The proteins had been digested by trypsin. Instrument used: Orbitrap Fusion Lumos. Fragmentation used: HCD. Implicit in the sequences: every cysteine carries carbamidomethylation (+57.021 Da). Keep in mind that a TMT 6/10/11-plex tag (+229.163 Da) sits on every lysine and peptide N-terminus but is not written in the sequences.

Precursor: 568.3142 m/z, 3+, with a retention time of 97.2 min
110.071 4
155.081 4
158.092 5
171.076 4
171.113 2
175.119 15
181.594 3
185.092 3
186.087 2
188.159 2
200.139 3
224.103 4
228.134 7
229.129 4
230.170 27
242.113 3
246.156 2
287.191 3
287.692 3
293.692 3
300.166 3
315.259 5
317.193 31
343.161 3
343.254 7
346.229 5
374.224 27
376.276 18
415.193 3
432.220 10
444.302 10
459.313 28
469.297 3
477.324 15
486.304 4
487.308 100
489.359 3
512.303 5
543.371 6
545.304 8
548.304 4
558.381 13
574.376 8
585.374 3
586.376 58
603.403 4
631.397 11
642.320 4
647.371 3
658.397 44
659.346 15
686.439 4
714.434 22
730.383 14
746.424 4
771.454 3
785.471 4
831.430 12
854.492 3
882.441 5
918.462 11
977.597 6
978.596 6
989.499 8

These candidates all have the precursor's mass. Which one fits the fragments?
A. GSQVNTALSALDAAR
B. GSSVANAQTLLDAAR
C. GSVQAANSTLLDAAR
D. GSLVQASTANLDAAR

The answer is D, GSLVQASTANLDAAR. Looking at matched b and y ions, we get 7 for A, 8 for B, 8 for C and 16 for D.

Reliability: confident, 99%
Assignments:
487.308	b(3)
586.376	b(4)
317.193	y(3)
459.313	a(3)
374.224	b(2)
230.170	tag ion
714.434	b(5)
659.346	y(6)
175.119	y(1)
730.383	y(7)
558.381	a(4)
831.430	y(8)
918.462	y(9)
432.220	y(4)
545.304	y(5)
989.499	y(10)
228.134	internal VQ
346.229	a(2)
158.092	y(1)-NH3
686.439	a(5)
642.320	y(6)-NH3
229.129	y(2)-NH3
785.471	b(6)
300.166	y(3)-NH3
415.193	y(4)-NH3
469.297	b(3)-H2O
287.191	b(1)
854.492	b(7)-H2O
343.161	internal NLD
200.139	internal VQ-CO
246.156	y(2)
186.087	internal AN
Likely interfering peptide: ITVDPTTDGPTK (3+, m/z 568.33): y(1) 376.276, b(2) 444.302, y(2) 477.324, b(3) 543.371, y(3) 574.376, y(4) 631.397, b(4) 658.397, y(5) 746.424